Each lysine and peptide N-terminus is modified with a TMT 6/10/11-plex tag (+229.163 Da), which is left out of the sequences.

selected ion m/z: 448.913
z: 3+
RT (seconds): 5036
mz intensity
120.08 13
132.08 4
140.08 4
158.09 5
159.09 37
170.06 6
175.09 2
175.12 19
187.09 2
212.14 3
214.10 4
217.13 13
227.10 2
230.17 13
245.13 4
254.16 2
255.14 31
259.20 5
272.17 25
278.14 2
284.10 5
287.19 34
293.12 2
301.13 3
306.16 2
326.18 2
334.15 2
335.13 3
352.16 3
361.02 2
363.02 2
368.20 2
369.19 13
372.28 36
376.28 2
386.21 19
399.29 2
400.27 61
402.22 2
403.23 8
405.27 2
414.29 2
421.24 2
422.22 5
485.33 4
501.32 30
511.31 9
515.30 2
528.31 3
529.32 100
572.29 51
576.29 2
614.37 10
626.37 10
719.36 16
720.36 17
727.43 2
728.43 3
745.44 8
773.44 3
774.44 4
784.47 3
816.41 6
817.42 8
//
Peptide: GLEPFWNPR
Probability correct: 0.99
Modifications: only the fixed ones | Calculated mass: 1343.7189 Da | Species: Drosophila melanogaster
Assigned peaks: y1 at 175.12 | y2 at 272.17 | y3 at 386.21 | y4 at 572.29 | y5 at 719.36 | y6 at 816.41 | b1 at 287.19 | b2 at 400.27 | b3 at 529.32 | b4 at 626.37 | b5 at 773.44 | y1-NH3 at 158.09 | y2-H2O at 254.16 | y2-NH3 at 255.14 | y3-H2O at 368.20 | y3-NH3 at 369.19 | y4-NH3^2+ at 278.14 | b3-H2O at 511.31 | a1 at 259.20 | a2 at 372.28 | a3 at 501.32 | a5 at 745.44 | internal PF-CO at 217.13 | internal EP at 227.10 | internal PF at 245.13 | internal WN at 301.13 | internal FW-CO at 306.16 | internal FW at 334.15 | Imm-F at 120.08 | Imm-W at 159.09 | cleaved tag at 230.17

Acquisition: The sample is from Drosophila melanogaster. Recorded for this sample: run type: fraction series; strain: w1118; material: thorax (skeletal muscle), male; mixed conditions: age 1 week and 8 weeks; fraction: 3. Proteins were subjected to digestion with trypsin. Spectra were acquired by HCD fragmentation; the instrument was Orbitrap Fusion.